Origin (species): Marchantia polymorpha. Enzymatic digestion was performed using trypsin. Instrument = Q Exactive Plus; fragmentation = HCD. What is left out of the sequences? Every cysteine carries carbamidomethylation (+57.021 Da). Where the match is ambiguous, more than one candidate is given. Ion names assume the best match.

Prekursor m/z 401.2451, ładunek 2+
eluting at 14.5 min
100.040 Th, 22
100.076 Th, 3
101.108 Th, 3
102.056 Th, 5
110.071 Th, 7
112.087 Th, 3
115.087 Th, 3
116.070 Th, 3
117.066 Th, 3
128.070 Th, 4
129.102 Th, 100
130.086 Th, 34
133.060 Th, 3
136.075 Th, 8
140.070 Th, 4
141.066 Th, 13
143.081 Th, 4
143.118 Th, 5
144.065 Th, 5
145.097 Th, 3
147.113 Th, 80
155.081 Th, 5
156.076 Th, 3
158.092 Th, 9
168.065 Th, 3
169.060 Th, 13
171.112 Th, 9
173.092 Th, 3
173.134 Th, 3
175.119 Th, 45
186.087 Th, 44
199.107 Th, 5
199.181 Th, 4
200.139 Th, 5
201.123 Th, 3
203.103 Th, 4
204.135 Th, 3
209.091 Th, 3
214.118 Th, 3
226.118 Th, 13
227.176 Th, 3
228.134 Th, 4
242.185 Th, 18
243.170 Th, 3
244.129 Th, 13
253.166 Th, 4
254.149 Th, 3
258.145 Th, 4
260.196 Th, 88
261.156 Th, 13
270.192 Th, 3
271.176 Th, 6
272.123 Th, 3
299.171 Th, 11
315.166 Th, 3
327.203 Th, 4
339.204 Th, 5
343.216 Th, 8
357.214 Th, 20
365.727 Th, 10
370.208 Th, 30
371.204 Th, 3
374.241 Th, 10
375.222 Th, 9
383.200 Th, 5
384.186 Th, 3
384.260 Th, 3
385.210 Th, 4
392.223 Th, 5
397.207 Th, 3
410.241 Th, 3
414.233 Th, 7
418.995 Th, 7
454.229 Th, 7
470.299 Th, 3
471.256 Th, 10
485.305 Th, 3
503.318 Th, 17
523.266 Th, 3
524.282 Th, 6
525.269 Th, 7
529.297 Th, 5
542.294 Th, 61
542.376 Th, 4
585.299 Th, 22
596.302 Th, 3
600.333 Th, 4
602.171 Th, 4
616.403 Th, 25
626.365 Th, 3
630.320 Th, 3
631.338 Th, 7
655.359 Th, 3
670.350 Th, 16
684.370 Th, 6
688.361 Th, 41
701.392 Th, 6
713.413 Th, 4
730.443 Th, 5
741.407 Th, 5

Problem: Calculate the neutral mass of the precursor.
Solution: A neutral mass of 800.476 Da follows from (m/z − 1.00728) × 2.

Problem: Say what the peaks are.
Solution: 147.113 (y1 +K) | 260.196 (y2 +I) | 375.222 (y3 +D) | 503.318 (y4 +K) | 616.403 (y5 +L) | 730.443 (y6 +N) | 365.727 (y6^2) | 186.087 (b2 +AN) | 299.171 (b3 +L) | 542.294 (b5 +KD) | 129.102 (y1-H2O) | 130.086 (y1-NH3) | 242.185 (y2-H2O) | 243.170 (y2-NH3) | 357.214 (y3-H2O) | 485.305 (y4-H2O) | 713.413 (y6-NH3) | 169.060 (b2-NH3) | 410.241 (b4-NH3) | 524.282 (b5-H2O) | 525.269 (b5-NH3) | 158.092 (a2) | 271.176 (a3) | 200.139 (internal NL-CO) | 228.134 (internal NL) | 244.129 (internal KD) | 470.299 (internal LKDI) | 471.256 (internal NLKD) | 101.108 (imm. K)

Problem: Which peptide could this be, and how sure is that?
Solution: ANLKDIK
Match confidence: 0.99

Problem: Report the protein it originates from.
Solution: Glucan endo-1,3-beta-D-glucosidase (AXG93_1772s1050, A0A176WIF0), residues 167 to 173.